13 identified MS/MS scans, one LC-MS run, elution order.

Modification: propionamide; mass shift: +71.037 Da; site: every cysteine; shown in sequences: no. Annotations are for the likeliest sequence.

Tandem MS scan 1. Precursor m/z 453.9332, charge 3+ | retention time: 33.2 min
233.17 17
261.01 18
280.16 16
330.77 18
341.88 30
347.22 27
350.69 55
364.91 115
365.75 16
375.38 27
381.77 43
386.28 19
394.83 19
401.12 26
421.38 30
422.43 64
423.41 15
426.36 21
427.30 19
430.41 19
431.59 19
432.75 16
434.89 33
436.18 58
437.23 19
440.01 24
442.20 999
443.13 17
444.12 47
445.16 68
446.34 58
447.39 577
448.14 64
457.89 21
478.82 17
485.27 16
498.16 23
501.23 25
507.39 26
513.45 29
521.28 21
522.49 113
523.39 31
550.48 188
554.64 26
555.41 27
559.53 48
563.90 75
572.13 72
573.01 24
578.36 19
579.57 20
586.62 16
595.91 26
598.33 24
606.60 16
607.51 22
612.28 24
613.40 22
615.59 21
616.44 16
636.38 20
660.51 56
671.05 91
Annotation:
y6	660.51
y3	347.22
b5	501.23
Putative peptide: SKGLDAQTLVISK
Chance of being right: 0.99
PTMs: none | Molecular formula: C59H106N16O20 | Mass error: +0.6 ppm | Bonds covered: 3 of 12

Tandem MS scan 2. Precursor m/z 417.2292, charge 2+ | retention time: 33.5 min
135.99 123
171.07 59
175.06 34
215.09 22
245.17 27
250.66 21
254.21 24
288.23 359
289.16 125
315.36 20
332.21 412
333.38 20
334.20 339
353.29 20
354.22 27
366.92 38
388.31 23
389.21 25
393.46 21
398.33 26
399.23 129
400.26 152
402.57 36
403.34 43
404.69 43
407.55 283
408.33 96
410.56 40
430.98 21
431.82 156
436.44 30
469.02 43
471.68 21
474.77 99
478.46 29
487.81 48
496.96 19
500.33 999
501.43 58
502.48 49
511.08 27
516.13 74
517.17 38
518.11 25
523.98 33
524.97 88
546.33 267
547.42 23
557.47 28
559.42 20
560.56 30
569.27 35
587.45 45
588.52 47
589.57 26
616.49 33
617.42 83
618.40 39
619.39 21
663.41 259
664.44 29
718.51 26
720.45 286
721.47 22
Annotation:
y4	500.33
y5++	332.21
y2	288.23
b3	334.20
y6	720.45
b5	546.33
y5	663.41
imm. Y	135.99
b2	171.07
y4 M+1	501.43
y5 M+1	664.44
b5 M+1	547.42
y6 M+1	721.47
Putative peptide: IGYPDIR
Chance of being right: 0.99
PTMs: none | Molecular formula: C38H60N10O11 | Mass error: -0.5 ppm | Bonds covered: 4 of 6

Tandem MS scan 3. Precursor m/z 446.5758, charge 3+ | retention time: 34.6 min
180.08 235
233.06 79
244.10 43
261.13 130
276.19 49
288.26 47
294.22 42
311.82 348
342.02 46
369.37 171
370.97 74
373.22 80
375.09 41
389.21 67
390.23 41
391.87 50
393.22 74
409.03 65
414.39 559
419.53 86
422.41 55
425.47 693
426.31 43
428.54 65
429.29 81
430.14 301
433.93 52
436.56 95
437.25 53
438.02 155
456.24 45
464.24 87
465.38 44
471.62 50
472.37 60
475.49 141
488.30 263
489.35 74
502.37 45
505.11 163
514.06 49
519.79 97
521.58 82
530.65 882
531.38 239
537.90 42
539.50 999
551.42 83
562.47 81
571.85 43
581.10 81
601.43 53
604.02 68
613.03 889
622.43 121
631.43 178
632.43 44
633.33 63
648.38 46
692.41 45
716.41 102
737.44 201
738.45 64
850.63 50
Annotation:
y9++	539.50
y10++	613.03
y7++	425.47
y5++	311.82
b4	488.30
y6	737.44
y6++	369.37
y8++	475.49
b2	261.13
y5	622.43
b6	716.41
y4	551.42
b4 M+1	489.35
b3	389.21
y6 M+1	738.45
y3	422.41
b5	601.43
y7	850.63
y2	294.22
Putative peptide: LM[+15.9949]QVLDAEKFK
Chance of being right: 0.99
PTMs: oxidation on M2 | Molecular formula: C60H100N14O18S | Mass error: -0.4 ppm | Bonds covered: 9 of 10

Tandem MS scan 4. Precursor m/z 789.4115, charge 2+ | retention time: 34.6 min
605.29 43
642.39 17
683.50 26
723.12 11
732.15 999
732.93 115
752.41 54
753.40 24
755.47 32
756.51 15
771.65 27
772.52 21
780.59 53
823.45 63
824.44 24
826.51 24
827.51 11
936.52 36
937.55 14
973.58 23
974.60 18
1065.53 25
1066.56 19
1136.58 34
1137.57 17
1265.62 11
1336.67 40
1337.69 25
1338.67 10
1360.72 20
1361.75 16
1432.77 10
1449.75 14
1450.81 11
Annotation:
y8	823.45
y7	752.41
parent-H2O++	780.59
y6	605.29
y13	1336.67
y9	936.52
y11	1136.58
b7	755.47
y10	1065.53
y13 M+1	1337.69
b8	826.51
y7 M+1	753.40
y8 M+1	824.44
b9	973.58
b13	1360.72
y10 M+1	1066.56
b9 M+1	974.60
y11 M+1	1137.57
b6	642.39
b13 M+1	1361.75
b7 M+1	756.51
y9 M+1	937.55
b8 M+1	827.51
Putative peptide: KIAEAEIAFGSQDAK
Chance of being right: 0.99
PTMs: none | Molecular formula: C69H112N18O24 | Mass error: -0.8 ppm | Bonds covered: 8 of 14

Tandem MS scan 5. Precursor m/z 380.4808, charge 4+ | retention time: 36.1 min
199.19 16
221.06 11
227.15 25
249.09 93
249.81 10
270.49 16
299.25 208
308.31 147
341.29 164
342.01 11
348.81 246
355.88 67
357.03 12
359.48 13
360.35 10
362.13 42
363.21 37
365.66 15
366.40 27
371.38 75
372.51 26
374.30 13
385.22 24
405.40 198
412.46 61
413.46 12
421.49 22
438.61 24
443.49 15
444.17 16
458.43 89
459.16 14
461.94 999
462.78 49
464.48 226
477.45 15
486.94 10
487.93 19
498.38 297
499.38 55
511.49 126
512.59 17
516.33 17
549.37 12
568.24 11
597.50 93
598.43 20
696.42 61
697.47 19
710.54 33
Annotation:
y8++	461.94
b4	498.38
y6++	348.81
b5++	299.25
y7++	405.40
y9+++	341.29
y8+++	308.31
y9++	511.49
b5	597.50
b12+++	458.43
b6++	355.88
b7++	412.46
y6	696.42
b4 M+1	499.38
b6	710.54
b3	385.22
b5 M+1	598.43
y6 M+1	697.47
Putative peptide: RVEIVILPSHVEK
Chance of being right: 0.99
PTMs: none | Molecular formula: C69H119N19O19 | Mass error: +0.7 ppm | Bonds covered: 6 of 12

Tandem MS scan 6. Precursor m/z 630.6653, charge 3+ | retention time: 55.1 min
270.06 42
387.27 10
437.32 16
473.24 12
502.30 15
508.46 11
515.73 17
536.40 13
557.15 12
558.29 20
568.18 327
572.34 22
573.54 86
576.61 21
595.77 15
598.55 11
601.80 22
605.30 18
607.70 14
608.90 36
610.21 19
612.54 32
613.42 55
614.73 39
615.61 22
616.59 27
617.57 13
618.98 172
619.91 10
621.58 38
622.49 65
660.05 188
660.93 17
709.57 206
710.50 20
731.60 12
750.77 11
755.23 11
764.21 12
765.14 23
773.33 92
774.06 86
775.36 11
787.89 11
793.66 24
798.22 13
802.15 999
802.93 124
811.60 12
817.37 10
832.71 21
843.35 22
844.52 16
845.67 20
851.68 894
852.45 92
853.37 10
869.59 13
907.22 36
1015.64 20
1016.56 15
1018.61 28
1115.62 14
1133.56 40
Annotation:
y14++	802.15
y15++	851.68
y15+++	568.18
y12++	709.57
y11++	660.05
y13++	773.33
b3-H2O	270.06
y10++	616.59
b6	572.34
y16+++	601.80
Putative peptide: STVGQVSLDELLSEREK
Chance of being right: 0.99
PTMs: none | Molecular formula: C79H136N22O31 | Mass error: -0.1 ppm | Bonds covered: 7 of 16

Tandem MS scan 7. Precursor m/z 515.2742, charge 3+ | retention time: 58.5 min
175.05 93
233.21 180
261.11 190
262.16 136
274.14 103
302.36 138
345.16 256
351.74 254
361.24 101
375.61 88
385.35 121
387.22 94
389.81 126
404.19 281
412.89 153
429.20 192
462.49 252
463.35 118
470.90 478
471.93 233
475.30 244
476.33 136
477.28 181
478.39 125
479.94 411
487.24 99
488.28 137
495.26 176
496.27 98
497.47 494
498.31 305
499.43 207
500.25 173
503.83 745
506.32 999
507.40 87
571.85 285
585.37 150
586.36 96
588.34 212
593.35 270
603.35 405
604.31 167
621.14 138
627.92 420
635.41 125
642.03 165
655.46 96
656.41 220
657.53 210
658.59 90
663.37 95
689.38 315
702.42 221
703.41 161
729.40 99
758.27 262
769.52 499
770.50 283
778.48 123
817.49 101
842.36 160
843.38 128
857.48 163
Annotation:
y5	603.35
y4	475.30
y6	702.42
b5-H2O	495.26
y5 M+1	604.31
b12++	642.03
b8	842.36
y5-H2O	585.37
y3	361.24
b7	729.40
y1	175.05
Putative peptide: EGINVDTIVQNVSR
Chance of being right: 0.99
PTMs: none | Molecular formula: C64H110N20O24 | Mass error: +0.4 ppm | Bonds covered: 7 of 13

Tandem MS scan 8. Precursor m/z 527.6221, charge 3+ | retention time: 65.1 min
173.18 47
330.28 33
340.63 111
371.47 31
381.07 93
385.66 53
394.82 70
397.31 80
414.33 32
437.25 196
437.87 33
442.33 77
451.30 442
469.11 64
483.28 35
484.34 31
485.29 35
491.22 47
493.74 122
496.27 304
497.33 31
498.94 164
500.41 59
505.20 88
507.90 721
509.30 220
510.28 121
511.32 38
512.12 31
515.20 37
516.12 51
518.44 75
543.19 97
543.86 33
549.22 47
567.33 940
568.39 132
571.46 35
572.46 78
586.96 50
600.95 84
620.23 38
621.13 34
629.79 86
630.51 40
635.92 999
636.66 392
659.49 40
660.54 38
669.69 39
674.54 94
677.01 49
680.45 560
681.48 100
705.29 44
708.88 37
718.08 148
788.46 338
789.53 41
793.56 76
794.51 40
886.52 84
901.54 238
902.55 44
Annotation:
y5	567.33
b10++	507.90
y6	680.45
b9++	451.30
b8	788.46
y4	496.27
b9	901.54
b10-H2O++	498.94
b14++ or y14-H2O++	718.08
y5 M+1	568.39
y6++	340.63
y6 M+1	681.48
b11++	543.19
b13++	674.54
y9++	505.20
b12++	600.95
y7++	397.31
b6	572.46
y7	793.56
b8++	394.82
b9 M+1	902.55
b8 M+1	789.53
b7	659.49
y7 M+1	794.51
b7++	330.28
y4 M+1	497.33
Putative peptide: KVSGSISEILADFSK
Chance of being right: 0.99
PTMs: none | Molecular formula: C70H117N17O24 | Mass error: -0.8 ppm | Bonds covered: 8 of 14

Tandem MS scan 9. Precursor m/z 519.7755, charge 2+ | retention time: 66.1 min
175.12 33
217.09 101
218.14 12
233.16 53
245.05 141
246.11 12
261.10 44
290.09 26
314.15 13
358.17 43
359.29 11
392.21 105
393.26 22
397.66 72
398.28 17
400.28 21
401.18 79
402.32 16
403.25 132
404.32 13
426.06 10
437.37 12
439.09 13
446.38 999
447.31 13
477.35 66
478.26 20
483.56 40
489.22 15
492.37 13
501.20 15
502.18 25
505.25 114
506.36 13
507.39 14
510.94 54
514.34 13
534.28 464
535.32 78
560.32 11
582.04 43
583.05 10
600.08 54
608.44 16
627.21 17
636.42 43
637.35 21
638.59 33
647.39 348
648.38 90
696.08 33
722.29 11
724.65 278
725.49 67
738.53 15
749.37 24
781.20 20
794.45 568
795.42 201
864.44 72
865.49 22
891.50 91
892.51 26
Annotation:
y7++	446.38
y6	794.45
y4	534.28
y5	647.39
y6 M+1	795.42
b2	245.05
y3	403.25
b4	505.25
b3	392.21
a2	217.09
y7	891.50
y5 M+1	648.38
y4 M+1	535.32
b7	864.44
a4	477.35
parent-H2O++	510.94
b5	636.42
y1	175.12
y2	290.09
y7 M+1	892.51
b6	749.37
b7 M+1	865.49
b3 M+1	393.26
b5 M+1	637.35
b4 M+1	506.36
y3 M+1	404.32
Putative peptide: FPFLMIDR
Chance of being right: 0.99
PTMs: none | Molecular formula: C50H75N11O11S | Mass error: -0.4 ppm | Bonds covered: 7 of 7

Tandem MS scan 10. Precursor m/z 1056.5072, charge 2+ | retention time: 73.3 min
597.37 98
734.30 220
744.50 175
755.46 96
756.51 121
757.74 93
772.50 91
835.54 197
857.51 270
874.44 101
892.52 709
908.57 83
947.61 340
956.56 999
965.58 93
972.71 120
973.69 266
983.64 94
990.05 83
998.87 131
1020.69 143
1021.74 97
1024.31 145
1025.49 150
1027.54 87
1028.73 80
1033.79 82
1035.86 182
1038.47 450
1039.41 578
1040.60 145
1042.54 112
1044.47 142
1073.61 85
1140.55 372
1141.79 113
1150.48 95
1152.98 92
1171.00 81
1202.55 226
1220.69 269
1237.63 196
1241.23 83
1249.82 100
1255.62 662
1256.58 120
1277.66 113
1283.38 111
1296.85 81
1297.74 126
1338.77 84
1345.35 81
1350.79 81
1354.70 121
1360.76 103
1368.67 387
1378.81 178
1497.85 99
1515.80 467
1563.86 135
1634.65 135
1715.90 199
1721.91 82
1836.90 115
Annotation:
y18++	956.56
y9	892.52
y12	1255.62
y10	1039.41
y14	1515.80
y13	1368.67
y11	1140.55
y18-H2O++	947.61
b8	857.51
b11	1220.69
y7	734.30
y16	1715.90
y8	835.54
y12-H2O	1237.63
b13	1378.81
b7	744.50
y10 M+1	1040.60
b15	1563.86
b9	972.71
y12 M+1	1256.58
b18	1836.90
b12	1277.66
b13-H2O	1360.76
y9-H2O	874.44
b6	597.37
b10	1073.61
b17	1721.91
Putative peptide: AEPVSLFIDTFGTGQASDEK
Chance of being right: 0.99
PTMs: none | Molecular formula: C93H142N22O34 | Mass error: -2.9 ppm | Bonds covered: 13 of 19

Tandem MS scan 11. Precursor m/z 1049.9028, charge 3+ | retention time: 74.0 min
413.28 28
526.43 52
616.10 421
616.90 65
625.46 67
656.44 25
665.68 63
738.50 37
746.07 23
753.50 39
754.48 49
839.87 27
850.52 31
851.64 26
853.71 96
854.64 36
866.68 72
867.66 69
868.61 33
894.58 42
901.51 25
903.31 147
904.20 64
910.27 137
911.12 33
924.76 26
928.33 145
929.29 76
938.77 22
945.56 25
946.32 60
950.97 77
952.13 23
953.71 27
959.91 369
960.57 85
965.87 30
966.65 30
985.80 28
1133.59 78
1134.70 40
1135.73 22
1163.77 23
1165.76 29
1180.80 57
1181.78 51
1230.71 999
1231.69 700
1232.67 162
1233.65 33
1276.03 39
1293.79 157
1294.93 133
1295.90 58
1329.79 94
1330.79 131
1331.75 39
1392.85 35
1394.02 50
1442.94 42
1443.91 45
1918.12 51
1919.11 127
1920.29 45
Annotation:
y11	1230.71
y11 M+1	1231.69
y11++	616.10
b18++	959.91
b12	1293.79
y17++	928.33
b17++	910.27
b12 M+1	1294.93
b16++	853.71
y12	1329.79
y10	1133.59
b11	1180.80
b11 M+1	1181.78
b18	1918.12
y10 M+1	1134.70
y7	850.52
b11-NH3	1163.77
Putative peptide: ELGKPISVQEVIPSDIIVPPADLSFQEAR
Chance of being right: 0.90
PTMs: none | Molecular formula: C142H231N35O45 | Mass error: +0.1 ppm | Bonds covered: 7 of 28

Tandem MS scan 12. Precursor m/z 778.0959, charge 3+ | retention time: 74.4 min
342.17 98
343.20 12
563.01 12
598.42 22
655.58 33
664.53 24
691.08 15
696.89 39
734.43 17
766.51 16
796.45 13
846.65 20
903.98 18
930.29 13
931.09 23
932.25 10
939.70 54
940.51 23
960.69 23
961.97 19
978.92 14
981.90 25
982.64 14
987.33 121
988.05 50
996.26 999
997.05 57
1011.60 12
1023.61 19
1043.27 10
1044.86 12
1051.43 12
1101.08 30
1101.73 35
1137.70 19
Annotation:
b21++	996.26
b21-H2O++	987.33
y3	342.17
b20++	939.70
b14++	655.58
b23++	1101.08
b13++	598.42
Putative peptide: ALGKPTGDLSALANPDAVDAIPLI
Chance of being right: 0.99
PTMs: none | Molecular formula: C104H174N26O34 | Mass error: -1.2 ppm | Bonds covered: 5 of 23

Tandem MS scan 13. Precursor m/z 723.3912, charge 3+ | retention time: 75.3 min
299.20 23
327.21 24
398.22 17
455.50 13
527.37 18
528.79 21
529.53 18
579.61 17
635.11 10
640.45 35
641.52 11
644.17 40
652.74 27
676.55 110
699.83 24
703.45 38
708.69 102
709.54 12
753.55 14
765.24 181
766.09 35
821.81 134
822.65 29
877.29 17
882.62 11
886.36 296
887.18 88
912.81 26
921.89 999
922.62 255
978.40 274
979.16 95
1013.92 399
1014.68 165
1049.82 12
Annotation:
y16++	921.89
y18++	1013.92
y15++	886.36
y17++	978.40
y13++	765.24
y14++	821.81
y12++	708.69
y11++	644.17
b7	640.45
y17+++	652.74
b4	327.21
a4	299.20
y9++	528.79
b6	527.37
b8	753.55
b7 M+1	641.52
Putative peptide: AAAIAELIEETFDQHGLVLK
Chance of being right: 0.99
PTMs: none | Molecular formula: C98H158N24O31 | Mass error: -0.3 ppm | Bonds covered: 9 of 19

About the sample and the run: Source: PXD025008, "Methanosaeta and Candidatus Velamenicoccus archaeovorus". Metaproteomics of a methanogenic limonene-degrading enrichment culture containing Methanosaeta and the Omnitrophica (OP3) epibiont Candidatus Velamenicoccus archaeovorus, to study its predatory metabolism. Two replicate cultures were split by differential centrifugation into three cell fractions (10kS cells, 100S aggregates, 100S cells), each separated by SDS-PAGE into 10 gel slices. Conditions of this sample: run type: fraction series; organism: Methanosaeta and Candidatus Velamenicoccus archaeovorus (enrichment culture); material: cells; medium: methanogenic medium with limonene as carbon source; fraction: gel slice 10. Peptides were generated by digestion with trypsin. Instrument = LTQ Orbitrap Velos; fragmentation = CID. Fragments were measured at unit resolution, so match them within 0.5 m/z.